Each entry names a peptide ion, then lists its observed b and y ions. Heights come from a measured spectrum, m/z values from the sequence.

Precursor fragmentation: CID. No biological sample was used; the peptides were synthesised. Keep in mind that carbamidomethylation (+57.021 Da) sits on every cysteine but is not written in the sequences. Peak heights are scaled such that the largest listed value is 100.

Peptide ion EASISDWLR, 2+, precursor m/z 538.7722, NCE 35
175.119 12 y1
201.087 4 b2
288.119 16 b3
288.203 16 y2
295.158 1 y4 2+
395.216 3 y6 2+
401.203 3 b4
438.732 8 y7 2+
474.251 15 y8 2+
474.282 15 y3
488.235 1 b5
589.309 24 y4
603.262 1 b6
676.341 100 y5
789.341 7 b7
789.425 7 y6
876.457 13 y7
902.425 2 b8
947.495 1 y8

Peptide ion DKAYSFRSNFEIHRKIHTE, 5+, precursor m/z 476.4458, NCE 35
148.060 8 y1
158.087 1 b3 2+
239.618 1 b4 2+
244.129 6 b2
249.108 13 y2
250.129 2 y4 2+
283.134 2 b5 2+
290.149 1 b7 3+
307.507 3 y7 3+
314.177 1 y5 2+
315.166 5 b3
319.159 1 b8 3+
345.202 67 y8 3+
356.669 1 b6 2+
357.174 2 b9 3+
386.167 3 y3
388.216 6 y9 3+
392.227 8 y6 2+
406.196 2 b10 3+
434.719 8 b7 2+
449.211 3 b11 3+
460.757 85 y7 2+
478.230 2 b4
478.235 2 b8 2+
499.251 10 y4
504.264 7 y12 3+
517.299 100 y8 2+
532.592 4 b13 3+
535.257 66 b9 2+
556.297 16 y13 3+
565.262 16 b5
581.820 33 y9 2+
605.320 40 y14 3+
608.791 41 b10 2+
627.324 4 b15 3+
627.346 4 y5
655.354 9 y10 2+
665.018 6 b16 3+
673.312 65 b11 2+
710.705 2 b17 3+
712.330 2 b6
712.364 2 y17 3+
712.376 2 y11 2+
729.854 2 b12 2+
744.387 1 b18 3+
755.063 3 y18 3+
755.892 3 y12 2+
783.447 2 y6
798.384 1 b13 2+
868.431 2 b7
876.434 1 b14 2+
907.476 1 y14 2+
920.506 1 y7
940.482 1 b15 2+
955.463 1 b8
1032.524 1 y16 2+
1033.590 1 y8
1069.506 1 b9
1162.633 1 y9
1216.575 1 b10

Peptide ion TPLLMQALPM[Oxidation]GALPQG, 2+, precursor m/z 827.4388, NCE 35
301.151 48 y3
312.192 2 b3
414.235 12 y4
425.276 3 b4
485.272 1 y5
542.293 3 y6
556.316 4 b5
684.375 7 b6
689.329 2 y7
755.412 14 b7
786.381 89 y8
868.496 60 b8
899.466 11 y9
965.549 1 b9
970.503 6 y10
1098.561 6 y11
1112.584 4 b10
1169.606 1 b11
1229.602 3 y12
1240.643 17 b12
1342.686 1 y13
1353.727 100 b13
1450.780 2 b14
1552.823 1 y15